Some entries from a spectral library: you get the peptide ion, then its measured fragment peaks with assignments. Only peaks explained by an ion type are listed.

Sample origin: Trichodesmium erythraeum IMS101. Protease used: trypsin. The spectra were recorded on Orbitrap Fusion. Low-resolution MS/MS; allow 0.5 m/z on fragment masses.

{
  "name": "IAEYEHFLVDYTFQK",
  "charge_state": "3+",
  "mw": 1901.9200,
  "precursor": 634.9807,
  "peakList": [[136.1, 100, "imm(Y)"], [147.1, 23, "y1"], [157.2, 47, "a2"], [185.1, 27, "b2"], [257.2, 29, "y2-18"], [275.2, 22, "y2"], [404.2, 20, "y3-18"], [422.2, 26, "y3"], [523.3, 26, "y4"], [649.8, 20, "y10^2"], [686.3, 32, "y5"], [801.3, 44, "y6"], [802.3, 25, "y6 13C"], [890.4, 30, "b7"], [900.4, 23, "y7"], [1013.5, 34, "y8"], [1160.5, 28, "y9"]]
}
Chance of being right: 99%